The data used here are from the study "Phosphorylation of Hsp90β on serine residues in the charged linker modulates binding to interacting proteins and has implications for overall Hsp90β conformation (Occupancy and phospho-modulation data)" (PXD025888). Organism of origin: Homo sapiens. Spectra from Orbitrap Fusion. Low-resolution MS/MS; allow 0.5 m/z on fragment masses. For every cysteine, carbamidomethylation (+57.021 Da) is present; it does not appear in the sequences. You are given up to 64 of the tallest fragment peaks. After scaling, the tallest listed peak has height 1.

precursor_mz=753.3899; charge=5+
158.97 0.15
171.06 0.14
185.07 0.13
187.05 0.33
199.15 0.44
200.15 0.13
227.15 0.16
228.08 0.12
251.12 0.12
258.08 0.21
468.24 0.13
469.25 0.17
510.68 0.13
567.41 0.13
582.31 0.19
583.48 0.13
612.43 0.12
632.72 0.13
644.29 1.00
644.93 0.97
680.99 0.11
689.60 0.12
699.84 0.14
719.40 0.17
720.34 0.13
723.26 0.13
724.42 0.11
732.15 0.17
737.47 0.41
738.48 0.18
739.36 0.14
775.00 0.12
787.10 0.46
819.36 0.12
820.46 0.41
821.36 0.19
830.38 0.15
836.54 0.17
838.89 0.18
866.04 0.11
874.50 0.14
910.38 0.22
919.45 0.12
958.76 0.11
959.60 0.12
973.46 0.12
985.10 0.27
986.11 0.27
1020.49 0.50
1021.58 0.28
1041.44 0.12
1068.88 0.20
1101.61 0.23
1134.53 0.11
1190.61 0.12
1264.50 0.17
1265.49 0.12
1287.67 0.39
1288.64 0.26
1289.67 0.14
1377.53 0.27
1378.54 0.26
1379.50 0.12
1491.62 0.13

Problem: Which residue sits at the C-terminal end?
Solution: R (arginine).

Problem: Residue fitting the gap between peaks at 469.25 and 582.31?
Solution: Peak-to-peak difference 113.06; matches leucine or isoleucine (L/I), residue mass 113.08.

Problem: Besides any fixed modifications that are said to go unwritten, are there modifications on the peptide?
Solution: Yes. On the peptide: a heavy SILAC label on R36.

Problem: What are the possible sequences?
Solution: ILTVEDHYYEGGIGEAVSSAVVGEPGITVTHLAVNR[Label:13C(6)15N(4)] (secure)

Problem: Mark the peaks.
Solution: 185.07 (y1); 469.25 (y4); 582.31 (y5); 719.40 (y6); 820.46 (y7); 919.45 (y8); 1020.49 (y9); 567.41 (y10²⁺); 1190.61 (y11); 1287.67 (y12); 644.29 (y12²⁺); 737.47 (y14²⁺); 787.10 (y15²⁺); 836.54 (y16²⁺); 227.15 (b2); 1134.53 (b9); 632.72 (b10²⁺); 1377.53 (b12); 838.89 (b15²⁺); 874.50 (b16²⁺); 199.15 (a2); 821.36 (y7 13C); 1021.58 (y9 13C); 1288.64 (y12 13C); 1378.54 (b12 13C)